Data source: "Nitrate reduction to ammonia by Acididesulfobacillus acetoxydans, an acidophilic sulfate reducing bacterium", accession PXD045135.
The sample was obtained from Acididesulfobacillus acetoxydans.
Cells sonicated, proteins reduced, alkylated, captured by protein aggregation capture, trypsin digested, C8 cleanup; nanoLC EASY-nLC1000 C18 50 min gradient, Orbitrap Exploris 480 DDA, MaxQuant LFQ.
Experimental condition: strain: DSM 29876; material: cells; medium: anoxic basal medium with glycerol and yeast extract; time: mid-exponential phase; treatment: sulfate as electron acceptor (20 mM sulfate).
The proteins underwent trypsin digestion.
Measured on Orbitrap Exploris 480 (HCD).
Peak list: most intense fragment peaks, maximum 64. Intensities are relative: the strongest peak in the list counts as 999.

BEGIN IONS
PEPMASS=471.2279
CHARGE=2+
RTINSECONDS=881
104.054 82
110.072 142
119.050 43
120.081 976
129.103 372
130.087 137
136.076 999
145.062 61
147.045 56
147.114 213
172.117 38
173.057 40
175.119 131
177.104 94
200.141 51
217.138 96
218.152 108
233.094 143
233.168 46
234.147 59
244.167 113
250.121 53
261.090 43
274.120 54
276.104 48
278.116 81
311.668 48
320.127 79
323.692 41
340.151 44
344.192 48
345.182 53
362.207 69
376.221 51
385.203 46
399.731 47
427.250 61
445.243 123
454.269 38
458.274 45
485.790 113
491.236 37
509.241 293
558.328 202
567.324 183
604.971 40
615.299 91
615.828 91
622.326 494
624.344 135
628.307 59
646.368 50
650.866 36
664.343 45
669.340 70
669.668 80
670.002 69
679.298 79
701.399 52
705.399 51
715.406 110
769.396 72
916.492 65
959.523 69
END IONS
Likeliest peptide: DGFLM[+15.9949]QSK
ID confidence: secure
Elemental formula: C40H64N10O14S | Calculated monoisotopic mass: 940.4324 Da | Precursor mass error: +9.4 ppm | Explained intensity: 46% | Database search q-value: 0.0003 | Protein: Formate--tetrahydrofolate ligase (fhs, A0A8S0VVP6) | Precursor neutral mass: 940.441 Da | Residues the ladder does not order: D1-G2
Peak assignments: [(147.114, "y1"), (234.147, "y2"), (362.207, "y3"), (509.241, "y4"), (622.326, "y5"), (311.668, "y5 2+"), (769.396, "y6"), (385.203, "y6 2+"), (173.057, "b2"), (320.127, "b3"), (129.103, "y1-H2O"), (130.087, "y1-NH3"), (344.192, "y3-H2O"), (345.182, "y3-NH3"), (445.243, "y4-CH4SO"), (491.236, "y4-H2O"), (558.328, "y5-CH4SO"), (705.399, "y6-CH4SO"), (145.062, "a2"), (104.054, "immonium M"), (120.081, "immonium F")]